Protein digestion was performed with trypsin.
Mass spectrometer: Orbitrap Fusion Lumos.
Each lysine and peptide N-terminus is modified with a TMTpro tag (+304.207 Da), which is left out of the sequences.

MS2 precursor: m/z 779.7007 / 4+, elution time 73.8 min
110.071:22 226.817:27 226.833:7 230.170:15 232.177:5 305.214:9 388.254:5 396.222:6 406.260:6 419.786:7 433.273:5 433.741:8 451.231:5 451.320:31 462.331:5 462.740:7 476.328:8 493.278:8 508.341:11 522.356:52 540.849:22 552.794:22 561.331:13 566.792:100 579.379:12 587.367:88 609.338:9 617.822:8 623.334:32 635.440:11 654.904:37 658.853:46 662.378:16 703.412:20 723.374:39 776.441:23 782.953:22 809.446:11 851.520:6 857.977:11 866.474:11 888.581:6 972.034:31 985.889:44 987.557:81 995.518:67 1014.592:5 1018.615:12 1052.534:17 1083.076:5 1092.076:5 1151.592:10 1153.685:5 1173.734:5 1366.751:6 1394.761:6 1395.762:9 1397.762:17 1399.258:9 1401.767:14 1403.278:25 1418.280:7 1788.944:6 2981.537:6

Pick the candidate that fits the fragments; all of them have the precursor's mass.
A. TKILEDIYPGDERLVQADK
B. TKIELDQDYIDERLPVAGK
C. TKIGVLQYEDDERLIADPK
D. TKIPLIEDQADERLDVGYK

B, namely TKIELDQDYIDERLPVAGK. The matched b and y ions number 6 for A, 17 for B, 5 for C and 5 for D.

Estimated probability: 99%
Peak identities: intact tag (305.21), y5 2+ (388.25), b1 (406.26), b2 2+ (419.79), y1 (451.32), b3 2+ (476.33), y2 (508.34), b4 2+ (540.85), y3 (579.38), y8 2+ (587.37), b6 2+ (654.90), b8 2+ (776.44), y11 2+ (782.95), b9 2+ (857.98), y6 (888.58), b11 2+ (972.03), y16 2+ (1083.08), y8 (1173.73)
Probably co-isolated: QGATFDQVTFSDTIAK/3 at m/z 779.76, with y2 (522.36), b3 (561.33), y3 (635.44), b4 (662.38), b5 (809.45), y5 (851.52), b7 (1052.53)